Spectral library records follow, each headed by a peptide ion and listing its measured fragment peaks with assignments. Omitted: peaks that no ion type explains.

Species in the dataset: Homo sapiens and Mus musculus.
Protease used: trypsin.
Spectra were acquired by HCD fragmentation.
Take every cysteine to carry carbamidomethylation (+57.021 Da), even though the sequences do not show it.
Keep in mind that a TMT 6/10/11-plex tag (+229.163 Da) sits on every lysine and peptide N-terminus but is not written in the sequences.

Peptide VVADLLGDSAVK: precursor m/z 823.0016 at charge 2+
230.169 (999) whole tag
301.243 (152) a1
329.238 (265) b1
376.275 (478) y1
428.306 (158) b2
475.342 (94) y2
499.343 (67) b3
546.381 (47) y3
614.370 (335) b4
633.411 (219) y4
727.451 (110) b5
805.458 (141) y6
814.479 (195) precursor-17^2+
840.536 (68) b6
918.545 (56) y7
919.545 (63) y7 isotope
1012.584 (68) b8
1031.622 (58) y8
Conf.: near certain

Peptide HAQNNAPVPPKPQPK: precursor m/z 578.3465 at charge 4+
110.071 (54) immonium H
169.132 (76) int PV-28
197.128 (47) int PV
226.117 (44) int PQ
230.169 (412) whole tag
283.665 (139) b3^2+
332.173 (46) b4-17^2+
339.233 (53) a1
340.686 (223) b4^2+
367.228 (158) b1
376.274 (102) y1
388.702 (33) b5-18^2+
389.195 (166) b5-17^2+
397.708 (350) b5^2+
417.271 (90) y7^3+
424.714 (112) b6-17^2+
433.226 (206) b6^2+
438.264 (152) b2
473.327 (285) y2
528.352 (89) y5^2+
552.368 (103) int PPK
566.324 (138) b3
625.403 (999) y7^2+
680.372 (78) b4
698.436 (246) y4
723.464 (31) y9^2+
723.968 (41) y9^2+ isotope
794.408 (98) b5
865.440 (71) b6
Conf.: near certain